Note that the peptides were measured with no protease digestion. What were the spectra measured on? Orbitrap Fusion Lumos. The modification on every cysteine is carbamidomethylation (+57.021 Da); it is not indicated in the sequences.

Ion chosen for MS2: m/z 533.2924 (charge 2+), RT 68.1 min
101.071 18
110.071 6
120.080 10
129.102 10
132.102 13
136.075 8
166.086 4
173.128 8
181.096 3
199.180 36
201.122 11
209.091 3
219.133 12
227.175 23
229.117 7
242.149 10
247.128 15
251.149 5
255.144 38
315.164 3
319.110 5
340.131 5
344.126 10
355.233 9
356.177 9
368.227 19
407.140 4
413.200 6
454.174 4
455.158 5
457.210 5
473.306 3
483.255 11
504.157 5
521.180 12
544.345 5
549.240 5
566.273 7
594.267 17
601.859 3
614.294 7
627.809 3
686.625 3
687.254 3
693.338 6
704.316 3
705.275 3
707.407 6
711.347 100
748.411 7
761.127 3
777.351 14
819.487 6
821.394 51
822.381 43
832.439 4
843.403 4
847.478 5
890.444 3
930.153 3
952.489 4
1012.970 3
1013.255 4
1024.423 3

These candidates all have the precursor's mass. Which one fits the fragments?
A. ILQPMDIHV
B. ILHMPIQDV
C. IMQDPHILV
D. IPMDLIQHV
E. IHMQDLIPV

Answer: A

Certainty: almost certain
Peaks accounted for:
- 101.071: immonium Q
- 110.071: immonium H
- 199.180: a2
- 201.122: int. DI-CO
- 227.175: b2
- 229.117: int. DI
- 242.149: int. LQ
- 251.149: int. IH
- 255.144: y2
- 344.126: int. PMD
- 355.233: b3
- 356.177: y6(2+)
- 368.227: y3
- 457.210: int. PMDI
- 483.255: y4
- 594.267: int. PMDIH
- 614.294: y5
- 693.338: y6-H2O
- 711.347: y6
- 821.394: y7-H2O
- 822.381: y7-NH3
- 952.489: y8